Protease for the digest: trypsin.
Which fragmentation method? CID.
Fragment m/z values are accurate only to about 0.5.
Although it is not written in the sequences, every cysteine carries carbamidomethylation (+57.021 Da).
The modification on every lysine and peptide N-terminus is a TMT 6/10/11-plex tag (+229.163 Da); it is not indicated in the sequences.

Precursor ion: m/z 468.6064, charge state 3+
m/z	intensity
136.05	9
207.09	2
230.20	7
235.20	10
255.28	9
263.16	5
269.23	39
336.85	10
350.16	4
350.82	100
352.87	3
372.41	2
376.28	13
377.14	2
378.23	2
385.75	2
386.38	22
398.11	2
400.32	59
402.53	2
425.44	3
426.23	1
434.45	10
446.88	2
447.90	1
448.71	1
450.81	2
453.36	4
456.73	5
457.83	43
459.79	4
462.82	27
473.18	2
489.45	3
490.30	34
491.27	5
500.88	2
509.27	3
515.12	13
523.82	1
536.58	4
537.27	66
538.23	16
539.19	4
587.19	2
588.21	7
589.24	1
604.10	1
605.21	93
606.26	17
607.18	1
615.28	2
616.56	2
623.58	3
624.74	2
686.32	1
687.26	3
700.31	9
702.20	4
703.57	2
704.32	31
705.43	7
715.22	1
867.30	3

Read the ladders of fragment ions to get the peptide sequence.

Precursor (3+) at m/z 468.6064: neutral mass 1402.797 Da.

The y series goes from the C-terminus, and its starting value is water plus a proton (19.018):
y1 376.28: +357.26 = K(+229.16)
y2 490.30: +114.02 = N
y3 605.21: +114.91 = D
y4 704.32: +99.11 = V
y5 867.30: +162.98 = Y
From the final y ion to the whole peptide (MH+): 536.50 = possibly C(+57.02) + F, or C(+57.02) + M(+15.99), after taking off the terminal +229.16

We read the b series from the N-terminus, starting from a proton (1.007):
b? 537.27: +536.26 = possibly C(+57.02) + F, or C(+57.02) + M(+15.99), after taking off the terminal +229.16
b? 700.31: +163.04 = Y

Partial sequence: (536.26 Da)YVDNK.

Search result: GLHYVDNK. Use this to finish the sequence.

The gap of 536.26 is (+229.16)-GLH, calculated 536.327.
Peptide mass: 1402.797 Da (calculated).

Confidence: 0.99
Identified fragments:
136.05	imm Y
269.23	b3²⁺
350.82	b4²⁺
352.87	y4²⁺
376.28	y1
377.14	y1 13C
400.32	b5²⁺
434.45	y5²⁺
457.83	b6²⁺
462.82	parent-H2O³⁺
490.30	y2
491.27	y2 13C
509.27	a3
515.12	b7²⁺
537.27	b3
538.23	b3 13C
587.19	y3-H2O
605.21	y3
606.26	y3 13C
700.31	b4
704.32	y4
705.43	y4 13C
867.30	y5